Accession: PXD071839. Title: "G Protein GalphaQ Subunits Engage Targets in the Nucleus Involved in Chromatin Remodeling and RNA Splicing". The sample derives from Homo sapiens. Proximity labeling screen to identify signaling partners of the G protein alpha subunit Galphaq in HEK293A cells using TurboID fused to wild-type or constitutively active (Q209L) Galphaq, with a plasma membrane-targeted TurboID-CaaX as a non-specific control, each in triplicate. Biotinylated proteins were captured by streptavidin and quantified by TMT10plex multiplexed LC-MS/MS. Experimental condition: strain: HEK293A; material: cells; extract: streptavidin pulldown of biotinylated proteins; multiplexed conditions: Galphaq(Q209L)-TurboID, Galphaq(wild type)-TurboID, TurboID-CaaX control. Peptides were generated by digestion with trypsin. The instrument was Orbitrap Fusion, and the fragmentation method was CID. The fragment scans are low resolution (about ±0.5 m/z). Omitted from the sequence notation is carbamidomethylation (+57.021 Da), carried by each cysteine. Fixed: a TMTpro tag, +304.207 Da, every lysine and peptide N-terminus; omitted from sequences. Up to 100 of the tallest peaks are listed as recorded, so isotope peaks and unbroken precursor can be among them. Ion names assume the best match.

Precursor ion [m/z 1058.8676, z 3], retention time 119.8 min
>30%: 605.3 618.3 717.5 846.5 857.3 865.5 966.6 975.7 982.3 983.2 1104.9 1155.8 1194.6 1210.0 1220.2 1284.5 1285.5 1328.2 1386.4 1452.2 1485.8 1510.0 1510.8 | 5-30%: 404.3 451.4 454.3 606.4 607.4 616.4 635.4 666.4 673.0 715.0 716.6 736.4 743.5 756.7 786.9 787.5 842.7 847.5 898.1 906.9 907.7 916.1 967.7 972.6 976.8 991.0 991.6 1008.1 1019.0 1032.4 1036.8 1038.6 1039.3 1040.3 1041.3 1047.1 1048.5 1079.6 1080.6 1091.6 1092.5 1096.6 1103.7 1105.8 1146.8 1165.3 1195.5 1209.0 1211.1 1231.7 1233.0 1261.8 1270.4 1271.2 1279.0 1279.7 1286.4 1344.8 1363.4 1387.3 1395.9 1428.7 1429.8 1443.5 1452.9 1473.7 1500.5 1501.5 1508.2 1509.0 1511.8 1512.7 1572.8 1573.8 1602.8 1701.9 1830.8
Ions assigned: 404.3 b1; 618.3 b3; 635.4 y5; 666.4 y11²⁺; 715.0 y12²⁺; 717.5 b4; 736.4 y6; 743.5 y13²⁺; 786.9 y14²⁺; 846.5 b5; 865.5 y7; 916.1 y16²⁺; 966.6 y8; 967.7 y8 isotope; 972.6 y17²⁺; 975.7 b6; 976.8 b6 isotope; 991.0 b15²⁺; 1036.8 y18²⁺; 1048.5 b16²⁺; 1079.6 y9; 1080.6 y9 isotope; 1103.7 b7; 1104.9 b17²⁺; 1155.8 b18²⁺; 1165.3 y20²⁺; 1194.6 y10; 1195.5 y10 isotope; 1220.2 b19²⁺; 1231.7 b8; 1261.8 b20-H2O²⁺; 1344.8 b9; 1386.4 y24²⁺; 1395.9 b22²⁺; 1428.7 y12; 1429.8 y12 isotope; 1452.2 b23²⁺; 1485.8 y13; 1572.8 y14; 1573.8 y14 isotope; 1602.8 b11; 1701.9 y15; 1830.8 y16
Putative peptide: VVDVEEQQLEESGPHDLTETSYLPR (confidence 99%)
PTMs: only the fixed ones
Molecular formula: C131[13C]7H217N33[15N]2O50
Intensity explained: 44%
Bond coverage: 21 of 24
Source protein: Breast cancer type 1 susceptibility protein (BRCA1, P38398)
Position in protein: 1531-1555
Species: Homo sapiens
Observed mass: 3173.581 Da
Stretches of unproven order: V2-D3, S21-Y22, P24-R25